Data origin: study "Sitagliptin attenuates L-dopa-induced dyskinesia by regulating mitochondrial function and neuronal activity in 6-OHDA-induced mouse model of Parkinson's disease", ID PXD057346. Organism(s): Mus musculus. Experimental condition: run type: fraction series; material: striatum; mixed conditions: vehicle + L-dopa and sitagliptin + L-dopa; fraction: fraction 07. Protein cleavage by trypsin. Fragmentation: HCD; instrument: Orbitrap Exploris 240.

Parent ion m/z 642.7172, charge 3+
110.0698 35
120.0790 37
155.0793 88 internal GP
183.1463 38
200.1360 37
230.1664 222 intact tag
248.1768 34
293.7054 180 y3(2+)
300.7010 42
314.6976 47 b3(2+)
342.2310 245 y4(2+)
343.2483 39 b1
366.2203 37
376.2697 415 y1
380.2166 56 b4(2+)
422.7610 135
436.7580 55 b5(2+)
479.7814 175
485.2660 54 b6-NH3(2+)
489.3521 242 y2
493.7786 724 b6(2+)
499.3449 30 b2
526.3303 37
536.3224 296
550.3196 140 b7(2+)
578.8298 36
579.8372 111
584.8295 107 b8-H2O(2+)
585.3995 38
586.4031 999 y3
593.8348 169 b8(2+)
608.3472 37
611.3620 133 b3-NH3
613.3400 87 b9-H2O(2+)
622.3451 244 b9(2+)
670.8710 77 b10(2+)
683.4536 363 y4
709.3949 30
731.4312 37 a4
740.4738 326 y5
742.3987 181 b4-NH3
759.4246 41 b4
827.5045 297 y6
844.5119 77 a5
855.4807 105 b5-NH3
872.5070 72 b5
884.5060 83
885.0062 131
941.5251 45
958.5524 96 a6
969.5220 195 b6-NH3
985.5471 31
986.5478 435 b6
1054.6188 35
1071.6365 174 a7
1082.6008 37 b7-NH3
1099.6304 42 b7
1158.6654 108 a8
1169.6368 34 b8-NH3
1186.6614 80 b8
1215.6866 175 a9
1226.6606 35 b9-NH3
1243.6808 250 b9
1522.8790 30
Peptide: (tmt)-LREMLNISGPPLK(tmt)
Confidence: very high
PTMs: a TMT 6/10/11-plex tag on the N-terminus and a TMT 6/10/11-plex tag on K13
Calculated mass: 1925.1538 Da
Precursor error: -12.5 ppm
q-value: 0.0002
Source protein: Cytosol aminopeptidase (Lap3, Q9CPY7)
Residues: 67-79
Measured neutral mass: 1925.130 Da
Order taken from the database: none